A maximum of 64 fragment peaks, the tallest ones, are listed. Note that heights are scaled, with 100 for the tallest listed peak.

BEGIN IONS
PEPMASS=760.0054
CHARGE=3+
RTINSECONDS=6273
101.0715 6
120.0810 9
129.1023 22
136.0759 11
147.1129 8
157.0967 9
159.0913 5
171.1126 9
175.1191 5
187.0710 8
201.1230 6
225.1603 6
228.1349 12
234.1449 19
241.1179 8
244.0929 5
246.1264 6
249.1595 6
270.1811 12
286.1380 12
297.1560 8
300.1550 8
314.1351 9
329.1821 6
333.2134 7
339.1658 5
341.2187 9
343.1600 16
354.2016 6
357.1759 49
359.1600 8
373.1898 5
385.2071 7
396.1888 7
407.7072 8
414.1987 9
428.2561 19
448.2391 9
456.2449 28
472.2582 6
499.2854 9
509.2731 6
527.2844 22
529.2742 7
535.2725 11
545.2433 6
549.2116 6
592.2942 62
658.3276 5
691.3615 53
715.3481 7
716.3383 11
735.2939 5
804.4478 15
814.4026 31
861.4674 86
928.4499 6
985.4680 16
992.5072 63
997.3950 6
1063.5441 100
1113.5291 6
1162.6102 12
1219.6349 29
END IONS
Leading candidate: C(+57.02)IQM(+15.99)WFDPAQGNPNEEVAR
P(correct): 0.90
Next best: -
Mods: carbamidomethylation on C1 and oxidation on M4
Molecular formula: C97H144N28O32S2
Monoisotopic mass: 2276.9943 Da
Matched intensity: 12%
Bond coverage: 8 of 18
Source protein: Folate receptor alpha (Folr1, P35846)
Protein positions: 207-225
Taxon: Mus musculus
Peaks accounted for:
- 101.0715: immonium Q
- 120.0810: immonium F
- 159.0913: immonium W
- 175.1191: y1
- 246.1264: a2
- 407.7072: y7++
- 549.2116: b4
- 735.2939: b5
- 814.4026: y7
- 928.4499: y8
- 985.4680: y9
- 997.3950: b7
- 1113.5291: y10
Apparently also in the isolation window: ADIGVAMGIVGSDVSK (2+), giving y1 147.1129, b2 187.0710, y2 234.1449, b3 300.1550, y3 333.2134, b4 357.1759, y4 448.2391, b5 456.2449, b6 527.2844, y5 535.2725, y6 592.2942, b7 658.3276, y7 691.3615, b8 715.3481, y8 804.4478, y9 861.4674, y10 992.5072, y11 1063.5441, y12 1162.6102, y13 1219.6349

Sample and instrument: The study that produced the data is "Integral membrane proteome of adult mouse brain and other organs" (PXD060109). The analysed material came from Mus musculus. Peptides were generated by digestion with trypsin.